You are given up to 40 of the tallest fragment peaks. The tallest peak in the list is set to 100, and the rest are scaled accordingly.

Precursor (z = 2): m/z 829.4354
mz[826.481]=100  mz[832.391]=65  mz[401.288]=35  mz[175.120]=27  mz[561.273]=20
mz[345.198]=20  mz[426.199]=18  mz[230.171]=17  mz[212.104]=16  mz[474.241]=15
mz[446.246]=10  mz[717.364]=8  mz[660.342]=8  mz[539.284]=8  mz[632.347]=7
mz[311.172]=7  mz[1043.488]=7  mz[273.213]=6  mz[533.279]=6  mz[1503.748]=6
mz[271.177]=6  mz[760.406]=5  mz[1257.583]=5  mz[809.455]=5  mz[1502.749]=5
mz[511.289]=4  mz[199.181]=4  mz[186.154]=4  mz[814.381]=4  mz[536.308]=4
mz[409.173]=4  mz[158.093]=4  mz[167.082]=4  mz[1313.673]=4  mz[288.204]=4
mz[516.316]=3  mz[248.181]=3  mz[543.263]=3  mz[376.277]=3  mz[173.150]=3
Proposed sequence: (tmt)-N(deam)Q(deam)SVGDPNVDLIR, almost certain
Calculated monoisotopic mass: 1656.8522 Da
Error: +2.5 ppm
Matched intensity: 88%
Bond coverage: 11 of 12
Taxon: Mus musculus
Peak labels:
mz[826.481]=100[y7]  mz[832.391]=65[b6]  mz[401.288]=35[y3]  mz[175.120]=27[y1]  mz[561.273]=20[b3]
mz[345.198]=20[b1]  mz[426.199]=18[int(DPNV)]  mz[230.171]=17[intact tag]  mz[212.104]=16[int(PN)]  mz[474.241]=15[b2]
mz[446.246]=10[a2]  mz[717.364]=8[b5]  mz[660.342]=8[b4]  mz[539.284]=8[int(PNVDL)]  mz[632.347]=7[a4]
mz[311.172]=7[int(PNV)]  mz[1043.488]=7[b8]  mz[273.213]=6[unassigned]  mz[533.279]=6[a3]  mz[1503.748]=6[unassigned]
mz[271.177]=6[y2-NH3]  mz[760.406]=5[unassigned]  mz[1257.583]=5[b10]  mz[809.455]=5[y7-NH3]  mz[1502.749]=5[unassigned]
mz[511.289]=4[unassigned]  mz[199.181]=4[unassigned]  mz[186.154]=4[unassigned]  mz[814.381]=4[b6-H2O]  mz[536.308]=4[unassigned]
mz[409.173]=4[unassigned]  mz[158.093]=4[y1-NH3]  mz[167.082]=4[unassigned]  mz[1313.673]=4[y12]  mz[288.204]=4[y2]
mz[516.316]=3[y4]  mz[248.181]=3[unassigned]  mz[543.263]=3[b3-H2O]  mz[376.277]=3[unassigned]  mz[173.150]=3[unassigned]

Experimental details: The sample was sourced from Mus musculus. Conditions of this sample: strain: C57BL/6J; material: pancreatic islets.